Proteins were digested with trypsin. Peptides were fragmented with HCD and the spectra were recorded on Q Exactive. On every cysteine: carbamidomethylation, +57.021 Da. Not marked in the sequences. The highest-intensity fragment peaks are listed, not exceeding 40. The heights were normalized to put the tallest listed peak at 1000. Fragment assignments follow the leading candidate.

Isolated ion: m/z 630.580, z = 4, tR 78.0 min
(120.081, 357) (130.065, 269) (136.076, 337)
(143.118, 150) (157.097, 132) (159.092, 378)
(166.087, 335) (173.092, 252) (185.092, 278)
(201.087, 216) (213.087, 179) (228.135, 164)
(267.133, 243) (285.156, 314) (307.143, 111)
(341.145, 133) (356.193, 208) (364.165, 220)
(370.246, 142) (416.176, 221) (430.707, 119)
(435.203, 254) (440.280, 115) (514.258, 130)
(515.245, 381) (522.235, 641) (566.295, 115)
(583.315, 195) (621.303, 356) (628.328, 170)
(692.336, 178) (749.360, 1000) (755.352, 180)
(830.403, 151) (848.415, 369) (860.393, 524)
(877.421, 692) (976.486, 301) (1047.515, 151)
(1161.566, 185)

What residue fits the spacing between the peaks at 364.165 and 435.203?
The interval measures 71.038 and matches alanine (A), residue mass 71.037.

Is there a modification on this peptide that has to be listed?
Modifications to report: none.

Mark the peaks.
307.143 -> y2; 364.165 -> y3; 435.203 -> y4; 522.235 -> y5; 621.303 -> y6; 692.336 -> y7; 749.360 -> y8; 877.421 -> y9; 976.486 -> y10; 1047.515 -> y11; 1161.566 -> y12; 416.176 -> b5; 515.245 -> b6; 628.328 -> b7; 848.415 -> b9; 860.393 -> y9-NH3; 430.707 -> y9-NH3++; 830.403 -> b9-H2O; 173.092 -> int. TA; 228.135 -> int. IN; 285.156 -> int. GIN; 356.193 -> int. GINA; 136.076 -> Imm-Y

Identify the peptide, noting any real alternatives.
AGDTAVIYGIGGLGINAVQGAVSAGCK
Conf.: near certain, 99%

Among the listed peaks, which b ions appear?
b5, b6, b7 and b9.

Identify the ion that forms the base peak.
m/z 749.360 corresponds to y8, i.e. the last 8 residues (GAVSAGCK), charge 1+.

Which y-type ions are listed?
y2, y3, y4, y5, y6, y7, y8, y9, y10, y11 and y12.